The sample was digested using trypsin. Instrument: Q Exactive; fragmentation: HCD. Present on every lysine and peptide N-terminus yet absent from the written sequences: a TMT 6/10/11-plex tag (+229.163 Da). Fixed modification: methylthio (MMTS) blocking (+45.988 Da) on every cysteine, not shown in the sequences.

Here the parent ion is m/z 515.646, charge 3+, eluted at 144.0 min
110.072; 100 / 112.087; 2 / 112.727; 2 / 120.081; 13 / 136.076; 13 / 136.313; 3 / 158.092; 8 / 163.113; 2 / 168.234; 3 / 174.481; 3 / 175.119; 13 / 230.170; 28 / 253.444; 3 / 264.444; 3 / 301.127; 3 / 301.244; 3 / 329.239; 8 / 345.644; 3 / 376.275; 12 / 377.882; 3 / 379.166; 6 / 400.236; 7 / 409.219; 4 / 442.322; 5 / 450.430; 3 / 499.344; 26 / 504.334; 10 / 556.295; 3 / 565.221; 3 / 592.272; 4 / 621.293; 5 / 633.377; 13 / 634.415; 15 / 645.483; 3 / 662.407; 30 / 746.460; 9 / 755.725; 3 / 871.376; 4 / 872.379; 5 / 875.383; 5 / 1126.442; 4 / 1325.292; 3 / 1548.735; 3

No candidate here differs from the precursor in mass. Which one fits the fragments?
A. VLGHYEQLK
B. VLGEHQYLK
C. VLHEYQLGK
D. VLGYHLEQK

D, which is VLGYHLEQK.

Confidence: 99%
Identified fragments: 110.072 (imm(H)) | 136.076 (imm(Y)) | 230.170 (tag ion) | 301.127 (int. YH) | 301.244 (a1) | 329.239 (b1) | 376.275 (y1) | 400.236 (b5++) | 442.322 (b2) | 499.344 (b3) | 504.334 (y2) | 633.377 (y3) | 634.415 (a4) | 662.407 (b4) | 746.460 (y4)